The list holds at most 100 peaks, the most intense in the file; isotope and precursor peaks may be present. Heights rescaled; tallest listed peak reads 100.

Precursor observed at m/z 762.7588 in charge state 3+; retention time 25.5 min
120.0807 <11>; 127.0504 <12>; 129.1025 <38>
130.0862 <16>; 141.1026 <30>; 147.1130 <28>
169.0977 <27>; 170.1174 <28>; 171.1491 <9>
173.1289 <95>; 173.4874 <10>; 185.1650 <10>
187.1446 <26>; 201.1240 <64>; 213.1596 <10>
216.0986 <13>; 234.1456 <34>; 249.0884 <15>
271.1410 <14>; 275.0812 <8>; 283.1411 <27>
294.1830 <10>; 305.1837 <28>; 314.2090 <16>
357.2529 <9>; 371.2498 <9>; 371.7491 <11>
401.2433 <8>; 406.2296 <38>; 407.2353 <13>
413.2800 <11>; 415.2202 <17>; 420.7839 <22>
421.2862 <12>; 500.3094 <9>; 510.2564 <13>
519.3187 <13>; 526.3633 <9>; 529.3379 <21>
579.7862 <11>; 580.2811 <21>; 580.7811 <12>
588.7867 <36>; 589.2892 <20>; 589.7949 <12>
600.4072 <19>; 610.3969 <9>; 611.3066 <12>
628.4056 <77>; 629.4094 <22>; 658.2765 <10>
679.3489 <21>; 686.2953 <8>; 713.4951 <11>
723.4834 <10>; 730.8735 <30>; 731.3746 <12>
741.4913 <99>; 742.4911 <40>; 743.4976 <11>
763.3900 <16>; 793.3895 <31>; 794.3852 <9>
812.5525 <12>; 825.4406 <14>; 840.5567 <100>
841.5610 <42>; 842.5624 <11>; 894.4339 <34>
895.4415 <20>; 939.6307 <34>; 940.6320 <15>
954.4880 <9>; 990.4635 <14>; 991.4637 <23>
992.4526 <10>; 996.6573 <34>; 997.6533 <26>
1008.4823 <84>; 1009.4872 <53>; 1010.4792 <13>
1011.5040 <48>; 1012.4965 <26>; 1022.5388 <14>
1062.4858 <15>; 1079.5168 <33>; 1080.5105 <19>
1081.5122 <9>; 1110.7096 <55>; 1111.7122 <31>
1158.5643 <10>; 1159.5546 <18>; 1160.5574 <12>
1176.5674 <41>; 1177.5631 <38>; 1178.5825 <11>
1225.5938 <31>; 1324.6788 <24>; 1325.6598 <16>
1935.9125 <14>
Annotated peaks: 147.1130 -> y(1) +K, 234.1456 -> y(2) +S, 305.1837 -> y(3) +A, 406.2296 -> y(4) +T, 519.3187 -> y(5) +L, 679.3489 -> y(6) +C[Carbamidomethyl], 793.3895 -> y(7) +N, 894.4339 -> y(8) +T, 1008.4823 -> y(9) +N, 1079.5168 -> y(10) +A, 1176.5674 -> y(11) +P, 588.7867 -> y(11)^2+, 529.3379 -> b(4), 628.4056 -> b(5) +V, 741.4913 -> b(6) +I, 371.2498 -> b(6)^2+, 840.5567 -> b(7) +V, 420.7839 -> b(7)^2+, 939.6307 -> b(8) +V, 996.6573 -> b(9) +G, 1110.7096 -> b(10) +N, 129.1025 -> y(1)-H2O, 130.0862 -> y(1)-NH3, 990.4635 -> y(9)-H2O, 991.4637 -> y(9)-NH3, 1062.4858 -> y(10)-NH3, 1158.5643 -> y(11)-H2O, 1159.5546 -> y(11)-NH3, 579.7862 -> y(11)-H2O^2+, 580.2811 -> y(11)-NH3^2+, 610.3969 -> b(5)-H2O, 723.4834 -> b(6)-H2O, 600.4072 -> a(5), 713.4951 -> a(6), 141.1026 -> internal PA-CO, 169.0977 -> internal PA, 185.1650 -> internal VI-CO, 213.1596 -> internal VI, 216.0986 -> internal NT, 271.1410 -> internal VGN, 275.0812 -> internal NC[Carbamidomethyl], 283.1411 -> internal NPA, 314.2090 -> internal VK[hydroxyisobutyryl], 401.2433 -> internal SVK[hydroxyisobutyryl], 413.2800 -> internal VK[hydroxyisobutyryl]V, 500.3094 -> internal SVK[hydroxyisobutyryl]V, 526.3633 -> internal VK[hydroxyisobutyryl]VI, 407.2353 -> y(4) M+1, 421.2862 -> b(7)^2+ M+1, 580.7811 -> y(11)-NH3^2+ M+1, 589.2892 -> y(11)^2+ M+1, 589.7949 -> y(11)^2+ M+2, 629.4094 -> b(5) M+1, 742.4911 -> b(6) M+1, 743.4976 -> b(6) M+2, 841.5610 -> b(7) M+1, 842.5624 -> b(7) M+2, 895.4415 -> y(8) M+1, 940.6320 -> b(8) M+1, 997.6533 -> b(9) M+1, 1009.4872 -> y(9) M+1, 1111.7122 -> b(10) M+1, 1160.5574 -> y(11)-NH3 M+1, 1177.5631 -> y(11) M+1
ID: KSVK[hydroxyisobutyryl]VIVVGNPANTNC[Carbamidomethyl]LTASK (low, 60%); else K[hydroxyisobutyryl]SVKVIVVGNPANTNC[Carbamidomethyl]LTASK (very low, 25%)
The site of the modification is ambiguous.

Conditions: The sample was prepared from Mus musculus. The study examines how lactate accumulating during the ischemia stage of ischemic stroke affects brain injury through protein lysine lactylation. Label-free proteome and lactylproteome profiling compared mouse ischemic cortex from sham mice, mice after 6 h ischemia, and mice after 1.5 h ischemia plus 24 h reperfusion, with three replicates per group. The peptides come from proteins digested with trypsin. Acquisition details: instrument Q Exactive Plus, fragmentation HCD.